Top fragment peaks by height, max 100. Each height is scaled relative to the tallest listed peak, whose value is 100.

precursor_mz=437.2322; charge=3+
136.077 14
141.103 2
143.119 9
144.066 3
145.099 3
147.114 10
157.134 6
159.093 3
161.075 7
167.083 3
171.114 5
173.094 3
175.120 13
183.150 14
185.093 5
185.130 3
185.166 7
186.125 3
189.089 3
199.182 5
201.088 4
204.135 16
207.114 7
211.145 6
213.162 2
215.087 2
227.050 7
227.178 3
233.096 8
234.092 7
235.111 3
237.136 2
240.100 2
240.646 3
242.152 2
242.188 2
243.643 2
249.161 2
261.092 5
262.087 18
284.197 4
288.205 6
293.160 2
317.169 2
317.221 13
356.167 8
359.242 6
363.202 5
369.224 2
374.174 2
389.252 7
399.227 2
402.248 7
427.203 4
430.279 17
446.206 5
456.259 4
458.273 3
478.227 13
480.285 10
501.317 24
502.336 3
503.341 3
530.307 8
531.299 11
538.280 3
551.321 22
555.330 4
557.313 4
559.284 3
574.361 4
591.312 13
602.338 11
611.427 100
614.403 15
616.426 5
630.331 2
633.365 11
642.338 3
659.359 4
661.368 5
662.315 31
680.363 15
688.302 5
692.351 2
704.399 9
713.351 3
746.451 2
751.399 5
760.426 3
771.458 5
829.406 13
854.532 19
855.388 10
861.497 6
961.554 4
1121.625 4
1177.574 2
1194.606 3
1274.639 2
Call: (cam)-MKEIAEAYLGK
Chance of being right: 0.75
Other contenders: MK(cam)EIAEAYLGK, probability 0.10
The doubt is over which residue is modified.
Protein: Heat shock cognate 71 kDa protein (HSPA8, P11142); Species: Homo sapiens
Fragment annotation for the first candidate:
mz,ion
147.114,y1
204.135,y2
317.221,y3
480.285,y4
240.646,y4++
551.321,y5
680.363,y6
751.399,y7
1121.625,y10
317.169,b2
446.206,b3
559.284,b4
630.331,b5
186.125,y2-H2O
161.075,a1
531.299,a4
602.338,a5
136.077,imm(Y)

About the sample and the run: Organism(s): Homo sapiens. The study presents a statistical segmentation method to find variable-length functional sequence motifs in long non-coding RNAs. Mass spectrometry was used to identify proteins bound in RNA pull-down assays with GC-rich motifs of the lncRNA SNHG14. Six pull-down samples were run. The enzyme used for digestion was trypsin. Recorded on Orbitrap Exploris 480. The software merged each recognised isotope cluster into one peak at charge 1.